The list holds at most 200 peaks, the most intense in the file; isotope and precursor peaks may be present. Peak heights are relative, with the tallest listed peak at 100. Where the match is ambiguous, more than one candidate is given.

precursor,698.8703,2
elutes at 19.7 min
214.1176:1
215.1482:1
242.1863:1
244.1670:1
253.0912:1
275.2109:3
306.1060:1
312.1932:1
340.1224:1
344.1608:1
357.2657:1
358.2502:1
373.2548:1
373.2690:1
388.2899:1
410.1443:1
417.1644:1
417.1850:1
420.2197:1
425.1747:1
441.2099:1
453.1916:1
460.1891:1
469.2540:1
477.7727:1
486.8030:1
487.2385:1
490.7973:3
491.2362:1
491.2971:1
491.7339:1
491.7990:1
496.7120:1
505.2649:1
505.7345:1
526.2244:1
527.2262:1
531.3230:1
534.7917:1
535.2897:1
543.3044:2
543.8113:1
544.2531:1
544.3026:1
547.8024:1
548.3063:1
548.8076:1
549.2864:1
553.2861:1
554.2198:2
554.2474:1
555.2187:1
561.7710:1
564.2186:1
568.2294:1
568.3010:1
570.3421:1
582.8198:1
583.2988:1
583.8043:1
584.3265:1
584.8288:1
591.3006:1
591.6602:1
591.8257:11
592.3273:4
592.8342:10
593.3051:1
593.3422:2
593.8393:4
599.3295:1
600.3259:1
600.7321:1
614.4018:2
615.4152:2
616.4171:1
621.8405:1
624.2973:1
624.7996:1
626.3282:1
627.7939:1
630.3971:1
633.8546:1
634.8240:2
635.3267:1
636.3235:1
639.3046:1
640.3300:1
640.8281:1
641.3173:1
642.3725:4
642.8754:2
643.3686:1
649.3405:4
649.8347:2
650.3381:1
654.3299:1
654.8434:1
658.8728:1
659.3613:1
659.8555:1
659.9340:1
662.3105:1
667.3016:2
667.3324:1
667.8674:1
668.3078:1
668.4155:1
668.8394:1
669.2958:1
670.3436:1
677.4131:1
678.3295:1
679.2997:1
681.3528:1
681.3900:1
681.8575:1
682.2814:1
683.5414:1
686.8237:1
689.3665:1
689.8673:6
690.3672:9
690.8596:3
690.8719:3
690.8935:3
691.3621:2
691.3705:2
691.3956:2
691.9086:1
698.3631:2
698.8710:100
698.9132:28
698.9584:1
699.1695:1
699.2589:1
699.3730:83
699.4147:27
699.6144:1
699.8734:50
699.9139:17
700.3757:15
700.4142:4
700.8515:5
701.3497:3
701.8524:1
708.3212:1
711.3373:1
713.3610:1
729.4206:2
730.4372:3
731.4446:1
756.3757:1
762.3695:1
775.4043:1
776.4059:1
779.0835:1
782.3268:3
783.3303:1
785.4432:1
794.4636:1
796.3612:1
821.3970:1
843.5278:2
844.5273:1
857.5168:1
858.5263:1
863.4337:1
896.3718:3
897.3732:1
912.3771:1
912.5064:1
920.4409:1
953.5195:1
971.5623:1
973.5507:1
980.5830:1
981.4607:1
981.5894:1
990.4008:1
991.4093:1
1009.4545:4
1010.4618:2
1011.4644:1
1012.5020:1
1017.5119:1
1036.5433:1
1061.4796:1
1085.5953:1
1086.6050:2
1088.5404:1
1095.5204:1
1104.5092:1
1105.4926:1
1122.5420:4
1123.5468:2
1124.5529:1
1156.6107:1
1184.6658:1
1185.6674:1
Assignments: 275.21 is y(2) +KK, 388.29 is y(3) +I, 615.42 is y(5) +NL, 730.44 is y(6) +D, 843.53 is y(7) +I, 980.58 is y(8) +H, 490.80 is y(8)^2, 548.31 is y(9)^2 +D, 591.83 is y(10)^2 +S, 649.34 is y(11)^2 +D, 417.16 is b(4), 554.22 is b(5) +H, 667.30 is b(6) +I, 782.33 is b(7) +D, 896.37 is b(8) +N, 1009.45 is b(9) +L, 1122.54 is b(10) +I, 561.77 is b(10)^2, 582.82 is y(10)-H2O^2, 640.33 is y(11)-H2O^2, 640.83 is y(11)-NH3^2, 496.71 is b(9)-NH3^2, 526.22 is a(5), 639.30 is a(6), 981.46 is a(9), 689.87 is prec-H2O^2, 690.37 is prec-NH3^2, 698.87 is prec^2, 242.19 is internal-IK, 253.09 is internal-DH, 340.12 is internal-SDH, 491.30 is y(8)^2+i, 491.80 is y(8)^2+2i, 527.23 is a(5)+i, 548.81 is y(9)^2+i, 555.22 is b(5)+i, 592.33 is y(10)^2+i, 616.42 is y(5)+i, 668.31 is b(6)+i, 690.87 is prec-NH3^2+i, 691.37 is prec-NH3^2+2i, 731.44 is y(6)+i, 783.33 is b(7)+i, 844.53 is y(7)+i, 897.37 is b(8)+i, 981.59 is y(8)+i, 1010.46 is b(9)+i, 1011.46 is b(9)+2i, 1123.55 is b(10)+i, 1124.55 is b(10)+2i
Best hit: VDSDHIDNLIKK, probability 99%
PTMs: none | Calculated mass: 1395.7358 Da | Intensity explained: 36% | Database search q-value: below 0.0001 | Residues whose order the peaks leave open: none

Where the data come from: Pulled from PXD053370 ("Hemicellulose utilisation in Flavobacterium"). Biological source: Flavobacterium sp. F52. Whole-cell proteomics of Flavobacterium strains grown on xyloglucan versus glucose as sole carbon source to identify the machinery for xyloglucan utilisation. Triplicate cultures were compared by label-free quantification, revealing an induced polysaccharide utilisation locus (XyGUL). Experimental condition: material: whole cells; medium: minimal A medium with glucose. enzyme=trypsin. Which instrument? Orbitrap Fusion.